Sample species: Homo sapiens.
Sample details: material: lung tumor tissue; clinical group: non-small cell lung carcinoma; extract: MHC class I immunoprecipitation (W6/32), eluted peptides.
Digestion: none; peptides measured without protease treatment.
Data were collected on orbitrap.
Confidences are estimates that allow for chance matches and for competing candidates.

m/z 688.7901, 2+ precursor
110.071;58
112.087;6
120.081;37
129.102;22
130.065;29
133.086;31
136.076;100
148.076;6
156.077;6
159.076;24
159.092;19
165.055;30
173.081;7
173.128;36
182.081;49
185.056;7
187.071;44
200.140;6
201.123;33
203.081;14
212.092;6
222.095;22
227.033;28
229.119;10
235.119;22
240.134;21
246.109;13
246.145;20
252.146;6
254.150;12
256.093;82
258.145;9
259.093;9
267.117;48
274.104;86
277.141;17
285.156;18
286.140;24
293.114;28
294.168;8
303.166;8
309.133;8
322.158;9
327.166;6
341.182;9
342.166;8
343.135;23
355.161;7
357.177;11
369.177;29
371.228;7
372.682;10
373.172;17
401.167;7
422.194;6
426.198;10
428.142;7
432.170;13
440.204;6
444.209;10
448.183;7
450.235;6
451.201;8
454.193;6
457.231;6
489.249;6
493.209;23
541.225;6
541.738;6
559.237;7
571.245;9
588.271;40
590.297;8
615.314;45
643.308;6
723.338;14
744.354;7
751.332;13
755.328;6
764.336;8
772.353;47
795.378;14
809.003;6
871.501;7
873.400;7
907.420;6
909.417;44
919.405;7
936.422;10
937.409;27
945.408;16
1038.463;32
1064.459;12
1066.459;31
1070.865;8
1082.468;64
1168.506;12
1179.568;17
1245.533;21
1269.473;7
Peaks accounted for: 182.081: y1 +Y, 945.408: y6, 1082.468: y7 +H, 541.738: y7(2+), 1245.533: y8 +Y, 432.170: b3 +MYH, 588.271: b4 +R, 751.332: b5 +Y, 937.409: b6 +W, 1066.459: b7 +E, 293.114: y2-H2O, 1064.459: y7-H2O, 571.245: b4-NH3, 919.405: b6-H2O, 267.117: a2, 723.338: a5, 909.417: a6, 1038.463: a7, 457.231: internal YHR, 643.308: internal HRYW, 110.071: imm. H, 112.087: imm. R-NH3, 136.076: imm. Y, 159.092: imm. W
Suggested sequence: MYHRYWEEY
Posterior probability: 0.99
Mods: none | Chemical formula: C65H81N15O17S | Calculated mass: 1375.5656 Da | Cleavages seen: 8 of 8 | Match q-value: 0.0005 | Taxon: Homo sapiens | Measured neutral mass: 1375.566 Da | Order not shown by the fragments: none